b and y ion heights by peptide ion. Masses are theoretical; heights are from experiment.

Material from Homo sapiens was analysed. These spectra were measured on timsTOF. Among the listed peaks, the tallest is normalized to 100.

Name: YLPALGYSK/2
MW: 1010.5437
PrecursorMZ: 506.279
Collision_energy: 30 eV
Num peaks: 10
234.145 16 y2
277.155 2 b2
397.208 5 y3
445.245 5 b4
454.230 25 y4
567.314 22 y5
615.350 4 b6
638.351 30 y6
735.404 100 y7
848.488 3 y8

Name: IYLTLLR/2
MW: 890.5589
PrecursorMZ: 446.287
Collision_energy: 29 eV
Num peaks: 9
277.155 16 b2
288.203 13 y2
390.239 14 b3
401.287 24 y3
491.286 4 b4
502.335 48 y4
604.370 4 b5
615.419 100 y5
778.482 27 y6

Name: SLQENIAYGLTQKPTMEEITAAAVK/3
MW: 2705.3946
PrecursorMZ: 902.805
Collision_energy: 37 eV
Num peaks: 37
246.181 22 y2
329.182 24 b3
458.225 30 b4
459.293 13 y5
560.340 16 y6
572.267 63 b5
582.302 21 y11++
630.829 40 y12++
673.424 23 y7
685.352 53 b6
694.876 29 y13++
723.883 32 b13++
756.389 19 b7
758.906 10 y14++
802.467 10 y8
809.429 29 y15++
822.933 34 b15++
865.971 26 y16++
894.482 33 y17++
919.452 43 b8
931.509 30 y9
952.975 12 b17++
976.014 49 y18++
976.473 14 b9
1011.532 100 y19++
1062.550 25 y10
1068.074 42 y20++
1089.557 21 b10
1125.096 37 y21++
1160.080 25 b21++
1163.598 18 y11
1189.617 40 y22++
1190.605 30 b11
1253.646 13 y23++
1260.650 18 y12
1280.652 10 b24++
1318.664 25 b12

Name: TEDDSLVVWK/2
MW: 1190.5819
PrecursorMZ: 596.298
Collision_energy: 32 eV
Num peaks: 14
231.098 100 b2
333.192 67 y2
346.124 78 b3
432.261 45 y3
461.151 72 b4
531.329 30 y4
548.183 77 b5
644.413 59 y5
661.268 77 b6
731.445 67 y6
846.472 27 y7
961.499 88 y8
1045.484 69 b9
1090.542 55 y9

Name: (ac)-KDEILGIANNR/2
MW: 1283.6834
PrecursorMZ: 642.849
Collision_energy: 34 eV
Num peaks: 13
286.140 28 b2
415.182 21 b3
474.242 18 y4
528.266 48 b4
587.326 16 y5
641.350 15 b5
644.347 100 y6
757.432 61 y7
811.456 27 b7
870.516 37 y8
882.493 37 b8
999.558 17 y9
1114.585 20 y10

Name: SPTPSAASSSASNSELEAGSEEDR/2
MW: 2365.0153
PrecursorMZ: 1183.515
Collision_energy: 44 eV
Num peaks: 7
419.188 74 y3
692.285 58 y6
699.331 100 b8
763.322 62 y7
873.395 60 b10
1134.491 70 y10
1145.507 44 b13

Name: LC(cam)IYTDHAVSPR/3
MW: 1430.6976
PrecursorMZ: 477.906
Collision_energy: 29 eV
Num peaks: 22
272.172 26 y2
274.122 16 b2
333.688 79 y6++
359.204 48 y3
387.206 18 b3
391.201 18 y7++
441.725 30 y8++
458.272 43 y4
487.724 48 b8++
523.257 100 y9++
529.309 36 y5
537.258 15 b9++
550.269 32 b4
579.799 56 y10++
651.317 25 b5
659.814 30 y11++
666.368 35 y6
766.344 17 b6
781.395 44 y7
882.443 28 y8
1045.506 20 y9
1158.590 15 y10

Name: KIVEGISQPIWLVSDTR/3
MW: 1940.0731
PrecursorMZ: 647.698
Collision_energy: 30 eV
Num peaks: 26
276.167 17 y2
320.705 43 b6++
341.255 36 b3
428.250 67 b8++
438.732 49 y7++
476.777 63 b9++
478.226 42 y4
527.319 34 b5
543.801 48 y9++
577.294 42 y5
607.830 25 y10++
626.358 100 b11++
640.403 46 b6
682.900 26 b12++
690.378 26 y6
727.435 15 b7
732.435 10 b13++
775.951 49 b14++
850.454 51 y15++
855.493 48 b8
876.457 52 y7
952.546 15 b9
989.541 22 y8
1065.630 39 b10
1086.594 25 y9
1251.710 24 b11

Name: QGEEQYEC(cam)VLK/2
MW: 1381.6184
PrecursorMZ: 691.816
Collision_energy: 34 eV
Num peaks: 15
260.197 52 y2
315.130 72 b3
359.265 83 y3
444.173 68 b4
519.296 68 y4
572.231 52 b5
648.339 59 y5
735.294 31 b6
811.402 100 y6
864.337 33 b7
939.460 57 y7
1068.503 22 y8
1123.436 70 b9
1197.546 32 y9
1254.567 42 y10

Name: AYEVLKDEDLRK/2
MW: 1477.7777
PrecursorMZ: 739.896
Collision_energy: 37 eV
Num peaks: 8
416.298 100 y3
463.219 50 b4
576.303 43 b5
775.394 34 y6
819.425 43 b7
903.489 52 y7
1063.494 42 b9
1244.684 45 y10

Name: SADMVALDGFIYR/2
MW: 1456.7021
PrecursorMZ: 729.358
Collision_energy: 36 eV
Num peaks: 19
274.103 99 b3
338.182 26 y2
405.144 36 b4
451.266 20 y3
504.212 68 b5
575.249 48 b6
598.335 13 y4
655.356 74 y5
688.333 17 b7
770.383 32 y6
803.360 16 b8
860.382 22 b9
883.467 23 y7
954.504 100 y8
1007.450 10 b10
1053.573 21 y9
1120.534 11 b11
1184.613 15 y10
1299.640 15 y11

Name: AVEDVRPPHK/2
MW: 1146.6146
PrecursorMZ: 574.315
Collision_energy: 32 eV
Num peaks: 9
415.182 60 b4
478.277 49 y4
514.251 36 b5
634.378 19 y5
670.352 100 b6
733.447 71 y6
848.474 52 y7
977.516 74 y8
1001.516 34 b9